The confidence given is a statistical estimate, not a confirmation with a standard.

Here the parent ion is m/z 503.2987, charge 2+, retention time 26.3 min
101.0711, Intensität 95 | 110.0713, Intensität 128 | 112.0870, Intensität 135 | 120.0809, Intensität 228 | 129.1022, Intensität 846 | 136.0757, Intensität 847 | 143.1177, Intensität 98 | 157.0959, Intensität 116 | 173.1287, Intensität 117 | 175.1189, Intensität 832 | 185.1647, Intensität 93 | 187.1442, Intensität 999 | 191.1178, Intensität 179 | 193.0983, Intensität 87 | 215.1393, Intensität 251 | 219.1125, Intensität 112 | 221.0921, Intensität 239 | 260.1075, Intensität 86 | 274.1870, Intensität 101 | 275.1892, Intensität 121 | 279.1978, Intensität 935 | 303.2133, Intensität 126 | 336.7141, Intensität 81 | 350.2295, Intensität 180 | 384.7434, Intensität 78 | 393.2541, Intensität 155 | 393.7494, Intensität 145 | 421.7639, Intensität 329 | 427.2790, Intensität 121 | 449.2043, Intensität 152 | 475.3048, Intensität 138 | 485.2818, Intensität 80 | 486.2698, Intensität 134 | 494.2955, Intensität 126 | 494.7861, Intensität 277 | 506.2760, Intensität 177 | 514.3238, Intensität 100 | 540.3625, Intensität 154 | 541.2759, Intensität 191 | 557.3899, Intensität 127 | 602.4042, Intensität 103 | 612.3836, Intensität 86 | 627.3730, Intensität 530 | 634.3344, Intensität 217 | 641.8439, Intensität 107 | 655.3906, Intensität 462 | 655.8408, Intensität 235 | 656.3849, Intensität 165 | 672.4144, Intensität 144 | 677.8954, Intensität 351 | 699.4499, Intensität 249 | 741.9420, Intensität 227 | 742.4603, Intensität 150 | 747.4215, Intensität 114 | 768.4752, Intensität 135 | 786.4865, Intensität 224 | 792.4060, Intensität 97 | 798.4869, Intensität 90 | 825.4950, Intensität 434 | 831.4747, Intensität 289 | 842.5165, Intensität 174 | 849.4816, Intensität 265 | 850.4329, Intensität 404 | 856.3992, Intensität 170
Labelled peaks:
  175.12 y1 +R
  557.39 y4 +LLR
  279.20 y4++
  672.41 y5 +D
  336.71 y5++
  393.25 y6++ +I
  842.52 y7 +G
  421.76 y7++
  221.09 b2 +YG
  449.20 b4 +ID
  831.47 b7 +LLR
  427.28 y3-NH3
  540.36 y4-NH3
  655.39 y5-NH3
  768.48 y6-NH3
  384.74 y6-NH3++
  825.50 y7-NH3
  193.10 a2
  494.30 prec-H2O++
  494.79 prec-NH3++
  112.09 imm(R-NH3)
  136.08 imm(Y)
Assignment: YGIDLLRR
Confidence: 0.99
Chemical formula: C45H76N14O12
Theoretical neutral mass: 1004.5767 Da
Error: +6.1 ppm
Share of listed intensity explained: 42%
Bonds covered: 5 of 7
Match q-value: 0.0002
Species: Akkermansia muciniphila
Residues the ladder does not order: L5-R7

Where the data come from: The material is from Akkermansia muciniphila ATCC BAA-835. Conditions of this sample: strain: MucT (ATCC BAA-835); material: cells; medium: basal medium; treatment: vehicle control; time: 21 h. The proteins underwent trypsin digestion. Instrument used: Orbitrap Exploris 480. Fragmentation used: HCD.